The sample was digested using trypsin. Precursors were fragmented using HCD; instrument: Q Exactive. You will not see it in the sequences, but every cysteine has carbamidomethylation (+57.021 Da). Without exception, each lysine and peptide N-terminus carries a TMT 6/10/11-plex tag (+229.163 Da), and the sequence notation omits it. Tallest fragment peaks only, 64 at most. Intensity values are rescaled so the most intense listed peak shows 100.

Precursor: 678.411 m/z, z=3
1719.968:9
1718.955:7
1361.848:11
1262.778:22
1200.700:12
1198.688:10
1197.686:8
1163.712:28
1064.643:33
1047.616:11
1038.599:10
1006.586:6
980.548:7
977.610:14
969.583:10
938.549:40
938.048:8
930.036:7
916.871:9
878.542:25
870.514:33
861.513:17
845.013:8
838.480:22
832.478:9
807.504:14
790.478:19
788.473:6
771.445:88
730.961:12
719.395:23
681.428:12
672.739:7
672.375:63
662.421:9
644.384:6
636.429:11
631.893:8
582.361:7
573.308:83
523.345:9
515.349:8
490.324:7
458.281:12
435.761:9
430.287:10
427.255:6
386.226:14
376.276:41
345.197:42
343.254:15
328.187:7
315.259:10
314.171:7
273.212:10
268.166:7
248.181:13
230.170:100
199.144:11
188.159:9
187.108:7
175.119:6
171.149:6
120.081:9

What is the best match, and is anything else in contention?
DLDVVVVSVAGAFRK
Confidence in the match: 0.99

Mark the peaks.
376.276 (y1), 807.504 (y5), 878.542 (y6), 977.610 (y7), 1064.643 (y8), 1163.712 (y9), 582.361 (y9++), 1262.778 (y10), 631.893 (y10++), 1361.848 (y11), 681.428 (y11++), 730.961 (y12++), 788.473 (y13++), 845.013 (y14++), 345.197 (b1), 458.281 (b2), 573.308 (b3), 672.375 (b4), 771.445 (b5), 870.514 (b6), 969.583 (b7), 515.349 (y2-NH3), 662.421 (y3-NH3), 790.478 (y5-NH3), 861.513 (y6-NH3), 1047.616 (y8-NH3), 1038.599 (b8-H2O), 430.287 (a2), 644.384 (a4), 672.739 (precursor-NH3+++), 171.149 (internal VV-CO), 187.108 (internal VS), 199.144 (internal VV), 314.171 (internal DVV), 328.187 (internal LDV), 427.255 (internal LDVV), 120.081 (F immonium), 230.170 (tag ion)

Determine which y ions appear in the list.
y1, y5, y6, y7, y8, y9, y10, y11, y12, y13 and y14.

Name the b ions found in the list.
b1, b2, b3, b4, b5, b6 and b7.

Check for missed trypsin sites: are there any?
Total missed: 1 (after R14).

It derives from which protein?
Atlastin-3 (ATL3, Q6DD88), residues 57 to 71.